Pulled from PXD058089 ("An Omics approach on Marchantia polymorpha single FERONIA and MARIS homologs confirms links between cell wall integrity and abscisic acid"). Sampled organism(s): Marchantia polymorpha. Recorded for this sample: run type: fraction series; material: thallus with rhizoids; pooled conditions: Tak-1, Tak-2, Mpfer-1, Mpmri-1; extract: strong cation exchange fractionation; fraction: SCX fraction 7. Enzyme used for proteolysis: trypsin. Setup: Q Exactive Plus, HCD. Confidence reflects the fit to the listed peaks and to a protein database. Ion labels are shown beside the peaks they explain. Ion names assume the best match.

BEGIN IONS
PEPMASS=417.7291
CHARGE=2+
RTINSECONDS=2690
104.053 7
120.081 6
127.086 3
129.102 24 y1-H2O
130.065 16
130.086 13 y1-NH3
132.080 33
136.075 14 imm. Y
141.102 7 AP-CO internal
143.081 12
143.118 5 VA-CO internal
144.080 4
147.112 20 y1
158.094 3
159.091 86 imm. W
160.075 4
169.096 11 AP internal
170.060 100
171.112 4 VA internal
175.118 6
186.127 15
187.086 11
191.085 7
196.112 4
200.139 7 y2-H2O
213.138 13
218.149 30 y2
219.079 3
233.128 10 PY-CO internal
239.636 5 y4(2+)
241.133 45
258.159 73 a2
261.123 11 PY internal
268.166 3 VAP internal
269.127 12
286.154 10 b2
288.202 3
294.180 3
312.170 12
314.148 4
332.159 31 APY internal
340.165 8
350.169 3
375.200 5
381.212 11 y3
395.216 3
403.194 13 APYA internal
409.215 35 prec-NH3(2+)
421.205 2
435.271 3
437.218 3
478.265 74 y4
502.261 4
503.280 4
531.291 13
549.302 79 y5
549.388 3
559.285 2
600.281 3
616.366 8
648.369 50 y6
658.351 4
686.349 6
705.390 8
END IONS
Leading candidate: WVAPYAK, high, 99%
Formula: C42H59N9O9; Error: +0.1 ppm; Intensity explained: 60%; Backbone bonds with an ion: 6 of 6; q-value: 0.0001; Observed mass: 833.444 Da; Order not fixed by the main ion series: none